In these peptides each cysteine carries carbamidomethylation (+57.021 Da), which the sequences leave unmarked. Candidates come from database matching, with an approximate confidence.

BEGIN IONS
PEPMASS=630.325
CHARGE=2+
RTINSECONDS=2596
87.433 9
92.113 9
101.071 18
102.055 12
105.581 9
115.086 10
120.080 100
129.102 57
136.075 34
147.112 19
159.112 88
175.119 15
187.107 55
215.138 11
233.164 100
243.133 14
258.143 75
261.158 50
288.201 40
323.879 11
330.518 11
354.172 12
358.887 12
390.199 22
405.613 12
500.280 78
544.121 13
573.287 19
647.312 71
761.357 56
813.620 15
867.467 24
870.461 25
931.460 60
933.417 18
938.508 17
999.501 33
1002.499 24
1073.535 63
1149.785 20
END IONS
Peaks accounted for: y(1) +R 175.119, y(2) +L 288.201, y(5) +PM[Oxidation]D 647.312, y(6) +N 761.357, y(8) +GL 931.460, y(9) +A 1002.499, y(10) +A 1073.535, b(2) +SV 187.107, b(3) +A 258.143, y(8)-64 867.467, a(2) 159.112
Rank 1: SVAAGLNPM[Oxidation]DLR
Confidence in the match: very strong, 99%
Could also be: -
Modified residues: oxidation on M9; Bond coverage: 7 of 11; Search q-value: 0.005

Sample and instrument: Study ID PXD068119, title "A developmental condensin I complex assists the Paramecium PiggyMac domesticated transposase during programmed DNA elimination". Sample from Paramecium tetraurelia. Cleaved with trypsin. Instrument: timsTOF Pro 2.